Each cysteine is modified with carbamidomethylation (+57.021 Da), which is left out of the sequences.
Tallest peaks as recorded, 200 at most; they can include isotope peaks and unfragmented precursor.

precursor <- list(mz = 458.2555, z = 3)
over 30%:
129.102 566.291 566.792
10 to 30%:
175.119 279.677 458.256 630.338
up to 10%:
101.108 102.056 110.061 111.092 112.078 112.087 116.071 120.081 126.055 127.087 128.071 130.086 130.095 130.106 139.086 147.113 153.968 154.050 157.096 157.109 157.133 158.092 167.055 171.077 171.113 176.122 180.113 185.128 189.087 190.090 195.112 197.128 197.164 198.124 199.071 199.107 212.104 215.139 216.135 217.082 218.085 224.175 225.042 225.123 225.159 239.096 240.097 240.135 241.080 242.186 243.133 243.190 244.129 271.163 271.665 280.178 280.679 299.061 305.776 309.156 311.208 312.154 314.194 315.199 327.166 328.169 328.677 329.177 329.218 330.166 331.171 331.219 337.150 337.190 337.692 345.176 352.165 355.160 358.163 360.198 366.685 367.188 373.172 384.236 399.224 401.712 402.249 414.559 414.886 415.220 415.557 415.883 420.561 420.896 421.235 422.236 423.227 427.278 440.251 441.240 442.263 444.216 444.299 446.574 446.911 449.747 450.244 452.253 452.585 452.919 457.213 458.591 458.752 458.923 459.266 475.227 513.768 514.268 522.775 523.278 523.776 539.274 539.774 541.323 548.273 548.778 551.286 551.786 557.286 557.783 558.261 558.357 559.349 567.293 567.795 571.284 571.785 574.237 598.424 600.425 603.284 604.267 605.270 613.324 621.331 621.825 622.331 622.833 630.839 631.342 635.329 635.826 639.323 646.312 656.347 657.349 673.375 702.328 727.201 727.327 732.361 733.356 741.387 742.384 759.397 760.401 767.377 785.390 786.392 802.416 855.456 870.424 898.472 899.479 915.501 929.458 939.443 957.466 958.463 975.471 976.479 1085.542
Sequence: LKSELEDNIRR
Confidence: 0.99
Calculated mass: 1371.7470 Da
Intensity explained: 62%
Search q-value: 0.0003
Protein's organism: Homo sapiens
Order not shown by the fragments: none
Fragment assignments:
ion	m/z
y1	175.119
y2	331.219
y3	444.299
y4^2+	279.677
y5	673.375
y5^2+	337.190
y6	802.416
y6^2+	401.712
y7	915.501
y8^2+	522.775
y9^2+	566.291
y10^2+	630.338
y10^3+	420.561
b2	242.186
b3	329.218
b8	929.458
y1-18	157.109
y1-17	158.092
y2-17	314.194
y3-17	427.278
y4-17	541.323
y4-17^2+	271.163
y5-17	656.347
y5-17^2+	328.677
y6-17	785.390
y7-17	898.472
y8-18^2+	513.768
y9-18^2+	557.286
y10-18^2+	621.331
y10-17^2+	621.825
b2-18	224.175
b2-17	225.159
b3-18	311.208
b4-18	440.251
precursor-18^3+	452.253
precursor^3+	458.256
internal SE-28	189.087
internal KS-18	198.124
internal SE-18	199.071
internal EL-28	215.139
internal KS	216.135
internal SE	217.082
internal EL-18	225.123
internal EL	243.133
internal SEL-18	312.154
internal KSE-18	327.166
internal SEL	330.166
internal KSE	345.176
internal LED	358.163
internal NIR	384.236
K immonium	101.108
E immonium	102.056
R-17 immonium	112.087
y1 M+1	176.122
internal SE-28 M+1	190.090
internal SE M+1	218.085
b2 M+1	243.190
y4-17^2+ M+1	271.665
y4^2+ M+1	280.178
y4^2+ M+2	280.679
y2-17 M+1	315.199
internal SEL M+1	331.171
y5^2+ M+1	337.692
y10^3+ M+1	420.896
precursor-18^3+ M+1	452.585
precursor-18^3+ M+2	452.919
precursor^3+ M+1	458.591
precursor^3+ M+2	458.923
y8-18^2+ M+1	514.268
y8^2+ M+1	523.278
y8^2+ M+2	523.776
y9-18^2+ M+1	557.783
y9^2+ M+1	566.792
y9^2+ M+2	567.293
y9^2+ M+3	567.795
y10-17^2+ M+1	622.331
y10-17^2+ M+2	622.833
y10^2+ M+1	630.839
y10^2+ M+2	631.342
y5-17 M+1	657.349
y6-17 M+1	786.392
y7-17 M+1	899.479

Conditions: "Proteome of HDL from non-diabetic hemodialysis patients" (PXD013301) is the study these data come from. The sample was taken from Homo sapiens. Experimental condition: material: HDL from plasma; clinical group: healthy control (potential kidney donor). The digestion used trypsin. The peptides were measured on Q Exactive.